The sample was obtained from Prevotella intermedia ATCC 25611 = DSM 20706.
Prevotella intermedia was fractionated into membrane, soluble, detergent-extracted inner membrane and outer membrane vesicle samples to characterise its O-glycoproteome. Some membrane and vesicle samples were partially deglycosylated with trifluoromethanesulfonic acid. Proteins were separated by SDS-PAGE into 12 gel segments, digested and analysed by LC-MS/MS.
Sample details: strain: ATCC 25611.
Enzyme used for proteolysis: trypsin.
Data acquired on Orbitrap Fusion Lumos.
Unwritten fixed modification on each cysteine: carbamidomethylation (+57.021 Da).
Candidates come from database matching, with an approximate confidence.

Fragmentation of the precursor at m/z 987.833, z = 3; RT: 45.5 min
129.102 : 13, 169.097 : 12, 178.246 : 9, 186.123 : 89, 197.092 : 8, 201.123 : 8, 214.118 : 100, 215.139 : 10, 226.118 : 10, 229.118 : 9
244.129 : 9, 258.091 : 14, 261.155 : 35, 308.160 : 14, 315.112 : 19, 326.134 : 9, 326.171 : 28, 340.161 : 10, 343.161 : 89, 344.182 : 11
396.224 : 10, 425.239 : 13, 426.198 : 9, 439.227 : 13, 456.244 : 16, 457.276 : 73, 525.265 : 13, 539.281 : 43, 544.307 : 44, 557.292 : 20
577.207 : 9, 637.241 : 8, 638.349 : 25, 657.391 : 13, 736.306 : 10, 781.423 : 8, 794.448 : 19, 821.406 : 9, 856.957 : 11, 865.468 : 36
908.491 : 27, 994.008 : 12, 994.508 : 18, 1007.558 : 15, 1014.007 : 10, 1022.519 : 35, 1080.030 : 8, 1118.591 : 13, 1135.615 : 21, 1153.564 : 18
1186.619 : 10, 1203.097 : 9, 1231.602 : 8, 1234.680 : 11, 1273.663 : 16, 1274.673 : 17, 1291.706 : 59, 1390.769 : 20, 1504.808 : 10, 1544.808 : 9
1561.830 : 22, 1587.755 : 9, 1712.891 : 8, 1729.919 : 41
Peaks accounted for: 261.16 (y2 +NK); 457.28 (y4 +PV); 544.31 (y5 +S); 657.39 (y6 +L); 794.45 (y7 +H); 908.49 (y8 +N); 1007.56 (y9 +V); 1135.62 (y10 +Q); 1234.68 (y11 +V); 1291.71 (y12 +G); 1390.77 (y13 +V); 1504.81 (y14 +N); 1561.83 (y15 +G); 781.42 (y15²⁺); 1729.92 (y17 +PA); 865.47 (y17²⁺); 994.01 (y19²⁺ +PC); 1022.52 (y20²⁺ +G); 1080.03 (y21²⁺ +D); 1153.56 (y22²⁺ +F); 1203.10 (y23²⁺ +V); 214.12 (b2 +NV); 343.16 (b3 +E); 456.24 (b4 +L); 557.29 (b5 +T); 129.10 (y1-H2O); 244.13 (y2-NH3); 1118.59 (y10-NH3); 1274.67 (y12-NH3); 1544.81 (y15-NH3); 1712.89 (y17-NH3); 856.96 (y17-NH3²⁺); 1014.01 (y20-NH3²⁺); 197.09 (b2-NH3); 326.13 (b3-NH3); 539.28 (b5-H2O); 638.35 (b6-H2O); 186.12 (a2); 169.10 (internal PA); 201.12 (internal TV); 215.14 (internal LT); 226.12 (internal PAG); 229.12 (internal VE); 258.09 (internal PC); 315.11 (internal GPC); 326.17 (internal ELT-H2O); 340.16 (internal PAGN); 344.18 (internal ELT); 439.23 (internal PAGNV); 994.51 (y19²⁺+i)
ID: NVELTVFDGPCPAGNVGVQVNHLSPVNK
Match confidence: 99%
Modifications: only the fixed ones; Explained intensity: 89%; Bond coverage: 22 of 27; From protein: Na(+)-translocating NADH-quinone reductase subunit A (nqrA, A0A2M8TJM8); Species: Prevotella intermedia; Neutral mass: 2960.477 Da; Residues whose order the peaks leave open: N1-V2, P10-C11, P12-A13, P25-V26, N27-K28